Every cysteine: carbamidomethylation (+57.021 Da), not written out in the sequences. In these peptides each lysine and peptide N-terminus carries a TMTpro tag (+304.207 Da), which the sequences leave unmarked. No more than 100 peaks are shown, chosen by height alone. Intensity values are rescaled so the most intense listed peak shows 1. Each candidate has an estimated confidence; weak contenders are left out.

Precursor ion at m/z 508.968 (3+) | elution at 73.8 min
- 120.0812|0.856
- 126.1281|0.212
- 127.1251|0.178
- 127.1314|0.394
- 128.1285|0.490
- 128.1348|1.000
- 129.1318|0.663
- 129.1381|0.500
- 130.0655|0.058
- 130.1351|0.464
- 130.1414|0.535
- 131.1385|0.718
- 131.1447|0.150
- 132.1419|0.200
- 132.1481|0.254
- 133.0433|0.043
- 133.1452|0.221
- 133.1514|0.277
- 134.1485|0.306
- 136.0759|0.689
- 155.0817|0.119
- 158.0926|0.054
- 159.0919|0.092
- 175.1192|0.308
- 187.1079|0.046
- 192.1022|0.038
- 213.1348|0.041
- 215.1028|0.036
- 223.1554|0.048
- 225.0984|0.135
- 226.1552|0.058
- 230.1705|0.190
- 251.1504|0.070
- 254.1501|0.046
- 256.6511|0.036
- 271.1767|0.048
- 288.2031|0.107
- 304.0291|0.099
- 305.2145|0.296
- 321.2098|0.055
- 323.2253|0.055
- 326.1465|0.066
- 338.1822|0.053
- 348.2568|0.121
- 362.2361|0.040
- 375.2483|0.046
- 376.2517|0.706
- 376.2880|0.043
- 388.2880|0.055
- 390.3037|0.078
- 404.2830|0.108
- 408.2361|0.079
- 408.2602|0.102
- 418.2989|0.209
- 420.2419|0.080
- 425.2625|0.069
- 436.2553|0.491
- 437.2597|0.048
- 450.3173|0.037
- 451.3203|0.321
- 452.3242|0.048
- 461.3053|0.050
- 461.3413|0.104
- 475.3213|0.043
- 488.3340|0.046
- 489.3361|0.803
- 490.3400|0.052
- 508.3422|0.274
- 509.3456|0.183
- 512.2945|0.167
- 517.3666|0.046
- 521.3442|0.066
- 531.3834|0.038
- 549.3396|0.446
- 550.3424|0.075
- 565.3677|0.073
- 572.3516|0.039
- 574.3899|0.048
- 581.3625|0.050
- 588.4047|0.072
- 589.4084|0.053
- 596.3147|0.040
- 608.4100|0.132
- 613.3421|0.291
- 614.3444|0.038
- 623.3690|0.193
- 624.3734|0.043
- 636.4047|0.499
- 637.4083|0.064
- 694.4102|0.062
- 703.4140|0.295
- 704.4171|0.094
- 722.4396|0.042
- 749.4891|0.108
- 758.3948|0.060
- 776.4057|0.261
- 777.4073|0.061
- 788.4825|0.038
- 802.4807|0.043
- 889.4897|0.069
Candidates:
- ALFLYTSHLR, 99%
PTMs: only the fixed ones | Monoisotopic mass: 1523.8785 Da | Bonds covered: 9 of 9 | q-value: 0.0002
Fragment annotation: y1 +R at 175.1192; y2 +L at 288.2031; y3 +H at 425.2625; y3^2 at 213.1348; y4 +S at 512.2945; y4^2 at 256.6511; y5 +T at 613.3421; y6 +Y at 776.4057; y7 +L at 889.4897; b1 +A at 376.2517; b2 +L at 489.3361; b3 +F at 636.4047; b4 +L at 749.4891; y1-NH3 at 158.0926; y2-NH3 at 271.1767; y3-NH3 at 408.2361; y5-NH3 at 596.3147; y6-H2O at 758.3948; a1 at 348.2568; a2 at 461.3413; a3 at 608.4100; int HL-CO at 223.1554; int SH at 225.0984; int HL at 251.1504; int TSH at 326.1465; int SHL at 338.1822; imm(F) at 120.0812; imm(Y) at 136.0759; cleaved tag at 305.2145; reporter at 126.1281; reporter at 127.1251; reporter at 127.1314; reporter at 128.1285; reporter at 128.1348; reporter at 129.1318; reporter at 129.1381; reporter at 130.1351; reporter at 130.1414; reporter at 131.1385; reporter at 131.1447; reporter at 132.1419; reporter at 132.1481; reporter at 133.1452; reporter at 133.1514; reporter at 134.1485; b2 isotope at 490.3400; y5 isotope at 614.3444; b3 isotope at 637.4083; y6 isotope at 777.4073

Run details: The sample was obtained from Rattus norvegicus. Recorded for this sample: strain: Wistar (RjHan:WI), male; material: liver; fraction: 1. Cleavage enzyme: trypsin. Spectra from Q Exactive HF, fragmentation method HCD.